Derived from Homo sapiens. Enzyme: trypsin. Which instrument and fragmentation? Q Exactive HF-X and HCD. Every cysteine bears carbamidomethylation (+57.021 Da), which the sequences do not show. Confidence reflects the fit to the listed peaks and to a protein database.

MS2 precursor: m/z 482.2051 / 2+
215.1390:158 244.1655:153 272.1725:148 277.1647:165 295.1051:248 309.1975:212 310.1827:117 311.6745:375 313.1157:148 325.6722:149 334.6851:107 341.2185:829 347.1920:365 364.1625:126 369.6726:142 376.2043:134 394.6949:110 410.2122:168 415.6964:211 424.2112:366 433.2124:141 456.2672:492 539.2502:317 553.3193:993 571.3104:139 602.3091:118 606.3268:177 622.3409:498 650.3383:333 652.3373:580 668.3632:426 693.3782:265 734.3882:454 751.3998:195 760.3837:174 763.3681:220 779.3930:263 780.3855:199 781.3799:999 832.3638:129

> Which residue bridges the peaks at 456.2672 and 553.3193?
The interval measures 97.0521 and matches proline (P), residue mass 97.0528.

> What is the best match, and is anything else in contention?
DGAS(+79.97)PFQR(+6.02) (confidence 0.99)

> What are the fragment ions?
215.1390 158 ?
244.1655 153 ?
272.1725 148 ?
277.1647 165 y4++
295.1051 248 ?
309.1975 212 y2
310.1827 117 ?
311.6745 375 y5-H3PO4++
313.1157 148 b4-H3PO4
325.6722 149 ?
334.6851 107 ?
341.2185 829 ?
347.1920 365 y6-H3PO4++
364.1625 126 ?
369.6726 142 ?
376.2043 134 ?
394.6949 110 ?
410.2122 168 ?
415.6964 211 ?
424.2112 366 ?
433.2124 141 prec-H3PO4++
456.2672 492 y3
539.2502 317 ?
553.3193 993 y4
571.3104 139 ?
602.3091 118 ?
606.3268 177 ?
622.3409 498 y5-H3PO4
650.3383 333 ?
652.3373 580 ?
668.3632 426 ?
693.3782 265 y6-H3PO4
734.3882 454 ?
751.3998 195 ?
760.3837 174 ?
763.3681 220 ?
779.3930 263 ?
780.3855 199 ?
781.3799 999 ?
832.3638 129 ?